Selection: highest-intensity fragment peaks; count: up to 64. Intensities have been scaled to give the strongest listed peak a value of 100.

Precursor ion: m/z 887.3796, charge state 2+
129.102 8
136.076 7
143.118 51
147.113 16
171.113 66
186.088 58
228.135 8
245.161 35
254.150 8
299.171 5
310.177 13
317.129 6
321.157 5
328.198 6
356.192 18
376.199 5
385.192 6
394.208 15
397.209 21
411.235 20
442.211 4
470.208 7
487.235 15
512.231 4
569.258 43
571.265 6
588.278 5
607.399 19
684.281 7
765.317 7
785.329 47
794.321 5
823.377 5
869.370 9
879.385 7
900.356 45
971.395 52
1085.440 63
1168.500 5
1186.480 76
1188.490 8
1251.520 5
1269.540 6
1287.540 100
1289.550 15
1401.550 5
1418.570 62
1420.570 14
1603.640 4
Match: GLGQMTTNADTDGDSYK - 99%
PTMs: none; Formula: C71H112N20O31S; Monoisotopic mass: 1772.7523 Da; Share of listed intensity explained: 82%; Backbone bonds with an ion: 15 of 16; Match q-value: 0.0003; Taxon: Mus musculus; Precursor neutral mass: 1772.745 Da; Order not fixed by the main ion series: G1-L2
Fragment annotation: 129.102 is y1-H2O; 136.076 is imm. Y; 143.118 is a2; 147.113 is y1; 171.113 is b2; 186.088 is int GQ; 228.135 is b3; 299.171 is int LGQ; 310.177 is y2; 317.129 is int GQM; 328.198 is a4; 356.192 is b4; 397.209 is y3; 470.208 is b5-NH3; 487.235 is b5; 512.231 is y4; 569.258 is y5; 571.265 is b6-NH3; 588.278 is b6; 684.281 is y6; 765.317 is y14-NH3²⁺; 785.329 is y7; 900.356 is y8; 971.395 is y9; 1085.440 is y10; 1186.480 is y11; 1188.490 is b12-NH3; 1269.540 is y12-H2O; 1287.540 is y12; 1401.550 is y13-NH3; 1418.570 is y13; 1603.640 is y15

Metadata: Source species: Mus musculus. Conditions of this sample: material: brain. The proteins underwent trypsin digestion. Measured on Q Exactive.